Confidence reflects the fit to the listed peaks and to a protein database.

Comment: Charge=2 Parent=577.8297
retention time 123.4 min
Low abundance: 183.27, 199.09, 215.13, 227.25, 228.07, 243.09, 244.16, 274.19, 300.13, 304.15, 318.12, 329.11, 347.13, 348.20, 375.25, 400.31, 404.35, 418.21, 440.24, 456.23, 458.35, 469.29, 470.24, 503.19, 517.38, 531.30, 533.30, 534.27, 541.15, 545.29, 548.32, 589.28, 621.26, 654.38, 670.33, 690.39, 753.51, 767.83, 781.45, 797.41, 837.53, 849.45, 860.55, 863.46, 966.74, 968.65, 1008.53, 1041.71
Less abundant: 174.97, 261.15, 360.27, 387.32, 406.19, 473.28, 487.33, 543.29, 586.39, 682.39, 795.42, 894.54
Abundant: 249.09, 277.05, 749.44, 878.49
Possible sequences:
* LYEYLLVNK | 0.99
Mods: none
Formula: C56H87N11O15
Theoretical neutral mass: 1153.6383 Da
Mass error: +5.7 ppm
Bonds covered: 8 of 8
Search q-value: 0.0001
Observed mass: 1153.645 Da
Residues the ladder does not order: none
Fragment assignments:
261.15: y2
360.27: y3
473.28: y4
586.39: y5
749.44: y6
375.25: y6^2
878.49: y7
440.24: y7^2
1041.71: y8
277.05: b2
406.19: b3
682.39: b5
795.42: b6
894.54: b7
1008.53: b8
243.09: y2-H2O
244.16: y2-NH3
456.23: y4-NH3
860.55: y7-H2O
249.09: a2
654.38: a5

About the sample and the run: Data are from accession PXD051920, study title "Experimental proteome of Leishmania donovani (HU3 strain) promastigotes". The sample under study is from Leishmania donovani. Mid-log promastigotes lysed in SDS/urea buffer; S-Trap trypsin digestion or short-run SDS-PAGE in-gel digestion with trypsin or chymotrypsin; C18 desalting; nanoLC (180 min gradient, C18) on LTQ-Orbitrap Velos Pro, top-20 DDA with dynamic exclusion. Sample details: strain: HU3; material: promastigote cells; time: mid-logarithmic growth phase; medium: RPMI with 10% fetal bovine serum and hemin. The enzyme used for digestion was trypsin. Acquisition instrument: LTQ Orbitrap Velos. Fragment m/z values are accurate only to about 0.5.